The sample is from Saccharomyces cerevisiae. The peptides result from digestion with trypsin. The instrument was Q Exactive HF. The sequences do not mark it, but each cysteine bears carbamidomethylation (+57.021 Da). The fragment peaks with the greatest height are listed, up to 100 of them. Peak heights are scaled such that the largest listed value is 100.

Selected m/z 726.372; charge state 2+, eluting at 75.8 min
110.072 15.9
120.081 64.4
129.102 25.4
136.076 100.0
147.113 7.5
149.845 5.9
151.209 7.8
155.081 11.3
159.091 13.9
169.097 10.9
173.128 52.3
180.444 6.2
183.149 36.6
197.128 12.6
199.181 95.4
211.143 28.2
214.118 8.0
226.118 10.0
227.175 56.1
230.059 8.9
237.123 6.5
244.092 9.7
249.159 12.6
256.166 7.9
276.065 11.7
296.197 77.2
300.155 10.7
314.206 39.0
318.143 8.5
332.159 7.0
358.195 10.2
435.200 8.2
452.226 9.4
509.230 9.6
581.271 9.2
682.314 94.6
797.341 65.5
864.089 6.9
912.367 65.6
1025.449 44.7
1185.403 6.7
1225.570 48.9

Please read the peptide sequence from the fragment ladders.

Taking the precursor at m/z 726.372 with its charge of 2+, we get a neutral mass of 1450.729 Da.

y ladder, read from the C-terminal end, beginning with water plus a proton (19.018):
y ion 452.226: +433.208 = an open gap
y ion 581.271: +129.045 = E
y ion 682.314: +101.043 = T
y ion 797.341: +115.027 = D
y ion 912.367: +115.026 = D
y ion 1025.449: +113.082 = L/I
y ion 1225.570: +200.121 = perhaps L/I + S, or T + V (order unknown)
Mass difference, last y ion to MH+: 226.17 = a gap consistent with L/I + L/I

b-ion series, N-terminus onward, starting at 1.007 (a proton):
b2 227.175: +226.168 = a gap consistent with L/I + L/I
b3 314.206: +87.031 = S

Joining the ladders at b 314.206 and y 1025.449: 113.09 = L/I

Together the steps give [226.168]SLLDDTE[433.208], with each open stretch written as its mass. L stands for leucine or isoleucine, which have the same mass.

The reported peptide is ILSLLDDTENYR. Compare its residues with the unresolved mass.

Gap 226.168 -> IL (226.168)
Gap 433.208 -> NYR (433.207)
Peptide mass: 1450.730 Da (calculated).

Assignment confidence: near certain, 99%
Fragment ions:
* 452.226 = y3
* 581.271 = y4
* 682.314 = y5
* 797.341 = y6
* 912.367 = y7
* 1025.449 = y8
* 1225.570 = y10
* 227.175 = b2
* 314.206 = b3
* 435.200 = y3-NH3
* 296.197 = b3-H2O
* 199.181 = a2
* 244.092 = EN internal
* 136.076 = imm Y